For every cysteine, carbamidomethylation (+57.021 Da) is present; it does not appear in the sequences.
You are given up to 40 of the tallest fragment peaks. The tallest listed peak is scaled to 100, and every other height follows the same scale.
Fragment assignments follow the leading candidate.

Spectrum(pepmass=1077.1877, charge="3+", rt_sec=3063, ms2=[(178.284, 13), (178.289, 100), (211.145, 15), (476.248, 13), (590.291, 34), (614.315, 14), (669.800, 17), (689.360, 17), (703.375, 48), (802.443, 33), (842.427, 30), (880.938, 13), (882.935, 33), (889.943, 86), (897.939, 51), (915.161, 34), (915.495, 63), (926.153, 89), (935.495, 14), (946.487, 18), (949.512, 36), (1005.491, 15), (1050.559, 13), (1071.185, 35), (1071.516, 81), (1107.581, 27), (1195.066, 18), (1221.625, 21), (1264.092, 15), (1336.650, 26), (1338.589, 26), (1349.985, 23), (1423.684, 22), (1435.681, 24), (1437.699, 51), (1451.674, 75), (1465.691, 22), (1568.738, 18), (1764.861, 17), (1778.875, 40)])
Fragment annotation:
  211.145 int. IP
  476.248 y4
  590.291 y5
  614.315 b5
  669.800 b11²⁺
  703.375 y6
  802.443 y7
  842.427 b7
  880.938 y16-H2O²⁺
  889.943 y16²⁺
  946.487 y17²⁺
  949.512 y8
  1005.491 b8
  1050.559 y9
  1071.185 prec-H2O³⁺
  1071.516 prec-NH3³⁺
  1107.581 y10
  1221.625 y11
  1264.092 b22²⁺
  1336.650 y12
  1338.589 b11
  1423.684 a12
  1437.699 y13
  1451.674 b12
  1568.738 y14
  1778.875 y16
Possible identities:
1. DIKEQEVYM(ox)GEIPLMTDNGTFVINGTE(me)R (0.80)
2. something else (0.20)
Measured neutral mass: 3228.541 Da

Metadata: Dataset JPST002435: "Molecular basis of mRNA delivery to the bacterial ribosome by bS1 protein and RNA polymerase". The sample material stems from Escherichia coli. Experimental condition: fraction: peptide SEC fraction 6. Protease used: trypsin. Measured on Orbitrap Fusion Lumos (HCD).